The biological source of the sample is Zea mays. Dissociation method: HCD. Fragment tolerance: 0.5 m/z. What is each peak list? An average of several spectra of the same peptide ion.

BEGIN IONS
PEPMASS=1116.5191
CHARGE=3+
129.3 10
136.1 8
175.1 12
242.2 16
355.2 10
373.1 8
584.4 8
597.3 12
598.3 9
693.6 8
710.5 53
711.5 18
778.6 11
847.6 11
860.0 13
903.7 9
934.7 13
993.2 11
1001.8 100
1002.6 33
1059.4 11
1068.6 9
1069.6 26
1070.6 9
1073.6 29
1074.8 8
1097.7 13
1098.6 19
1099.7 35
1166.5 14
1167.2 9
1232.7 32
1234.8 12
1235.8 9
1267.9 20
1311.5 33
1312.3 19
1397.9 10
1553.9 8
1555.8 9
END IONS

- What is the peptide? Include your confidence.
  #1 LQEENLSAMNTDPWYSAYHYSHPPLVER - high

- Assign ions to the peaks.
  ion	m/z
imm. Y	136.1
y1	175.1
b2	242.2
b5-NH3	597.3
y6-NH3	693.6
y6	710.5
y6 13C	711.5
y13^2+	778.6
y7	847.6
y14^2+	860.0
y8	934.7
y16^2+	1001.8
y17^2+	1059.4
y9	1097.7
y19^2+	1166.5
y10	1234.8
y10 13C	1235.8
y21^2+	1267.9
y22^2+	1311.5
y11	1397.9
y26^2+	1553.9
y13	1555.8

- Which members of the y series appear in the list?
  y1, y6, y7, y8, y9, y10, y11, y13, y14, y16, y17, y19, y21, y22 and y26.

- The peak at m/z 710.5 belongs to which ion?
  m/z 710.5 is identified as y6, representing the last 6 residues (PPLVER), charge 1+.